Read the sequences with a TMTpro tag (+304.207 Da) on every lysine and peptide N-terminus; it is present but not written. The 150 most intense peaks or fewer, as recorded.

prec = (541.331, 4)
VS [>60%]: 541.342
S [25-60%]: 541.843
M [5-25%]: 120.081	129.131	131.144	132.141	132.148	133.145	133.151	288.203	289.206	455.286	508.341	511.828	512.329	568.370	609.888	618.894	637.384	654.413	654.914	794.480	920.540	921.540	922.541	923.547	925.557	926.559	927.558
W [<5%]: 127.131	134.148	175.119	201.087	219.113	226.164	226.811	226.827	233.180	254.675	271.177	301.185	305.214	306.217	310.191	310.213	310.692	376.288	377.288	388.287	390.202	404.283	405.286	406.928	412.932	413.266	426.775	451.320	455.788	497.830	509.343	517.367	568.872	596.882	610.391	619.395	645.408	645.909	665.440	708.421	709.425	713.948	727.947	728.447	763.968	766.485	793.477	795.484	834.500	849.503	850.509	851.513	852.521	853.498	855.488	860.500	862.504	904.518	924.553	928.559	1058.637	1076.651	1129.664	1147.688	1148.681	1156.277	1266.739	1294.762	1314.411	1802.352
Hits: {"DKGLLTAFAEGK": "almost certain, 99%"}
Calculated mass: 2161.2928 Da | Explained intensity: 41% | Neutral mass: 2161.295 Da
Fragment annotation:
ion	m/z
imm F	120.081
reporter	127.131
reporter	129.131
reporter	131.144
reporter	132.141
reporter	132.148
reporter	133.145
reporter	133.151
reporter	134.148
int(AE)	201.087
int(AF)	219.113
y1^2	226.164
y2^2	254.675
cleaved tag	305.214
cleaved tag 13C	306.217
y3-H2O^2	310.191
y3-H2O^2 13C	310.692
b2^2	426.775
y1	451.320
b3^2	455.286
b3^2 13C	455.788
y2	508.341
y2 13C	509.343
b4^2	511.828
b4^2 13C	512.329
b5^2	568.370
b5^2 13C	568.872
b6-H2O^2	609.888
b6-H2O^2 13C	610.391
b6^2	618.894
b6^2 13C	619.395
y3	637.384
b7-H2O^2	645.408
b7-H2O^2 13C	645.909
b7^2	654.413
b7^2 13C	654.914
y4	708.421
y4 13C	709.425
b8^2	727.947
b8^2 13C	728.447
y5	855.488

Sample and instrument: The sample was digested using trypsin. Spectra from Orbitrap Fusion Lumos.